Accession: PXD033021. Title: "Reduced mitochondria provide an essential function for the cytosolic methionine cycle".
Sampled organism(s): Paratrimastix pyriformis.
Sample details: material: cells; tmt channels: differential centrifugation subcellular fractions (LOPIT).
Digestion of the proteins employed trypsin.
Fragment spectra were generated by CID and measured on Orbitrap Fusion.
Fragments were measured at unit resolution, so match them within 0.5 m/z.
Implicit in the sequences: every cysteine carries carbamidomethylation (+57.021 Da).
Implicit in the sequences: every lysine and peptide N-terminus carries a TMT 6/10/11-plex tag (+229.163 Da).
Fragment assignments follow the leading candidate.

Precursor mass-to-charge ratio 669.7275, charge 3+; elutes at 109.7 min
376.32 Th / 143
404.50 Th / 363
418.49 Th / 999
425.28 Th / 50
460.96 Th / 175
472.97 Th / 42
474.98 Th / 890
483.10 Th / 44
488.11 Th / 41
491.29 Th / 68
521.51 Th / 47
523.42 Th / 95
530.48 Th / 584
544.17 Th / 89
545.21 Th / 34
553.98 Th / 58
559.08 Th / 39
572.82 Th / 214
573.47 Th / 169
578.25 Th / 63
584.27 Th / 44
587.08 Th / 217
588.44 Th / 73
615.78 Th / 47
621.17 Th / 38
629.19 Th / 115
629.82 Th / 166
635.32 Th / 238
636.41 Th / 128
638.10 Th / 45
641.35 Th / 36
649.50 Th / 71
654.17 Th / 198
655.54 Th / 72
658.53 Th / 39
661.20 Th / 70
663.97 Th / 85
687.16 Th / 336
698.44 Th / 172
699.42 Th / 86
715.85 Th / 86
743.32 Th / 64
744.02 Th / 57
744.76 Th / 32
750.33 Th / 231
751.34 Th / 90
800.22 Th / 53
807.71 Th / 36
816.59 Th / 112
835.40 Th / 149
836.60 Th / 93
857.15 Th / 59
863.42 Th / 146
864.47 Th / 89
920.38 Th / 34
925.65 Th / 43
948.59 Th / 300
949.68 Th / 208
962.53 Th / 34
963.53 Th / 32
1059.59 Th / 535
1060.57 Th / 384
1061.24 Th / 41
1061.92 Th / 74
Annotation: {"y1": 376.32, "b7^2": 418.49, "b8^2": 474.98, "y2": 491.29, "b9^2": 523.42, "y8^2": 530.48, "b10^2": 572.82, "y9^2": 587.08, "b11^2": 629.82, "y4": 635.32, "y4 M+1": 636.41, "b5": 641.35, "y10^2": 655.54, "precursor-H2O^3": 663.97, "b12^2": 687.16, "b6": 698.44, "b6 M+1": 699.42, "b13^2": 715.85, "y5": 750.33, "y5 M+1": 751.34, "b15^2": 816.59, "b7": 835.40, "y6": 863.42, "y6 M+1": 864.47, "b8": 948.59, "b8 M+1": 949.68, "y7": 962.53, "y8": 1059.59, "y8 M+1": 1060.57}
Assignment: GLAIGGHLPVLDGSDK (prob. 0.99)
Elemental formula: C84[13C]8H153N21[15N]2O26
Calculated monoisotopic mass: 2006.1566 Da
Explained intensity: 73%
Backbone bonds with an ion: 11 of 15
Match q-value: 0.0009
From protein: protein-tyrosine-phosphatase (PAPYR_3754, A0ABQ8URQ5)
Position in protein: 492-507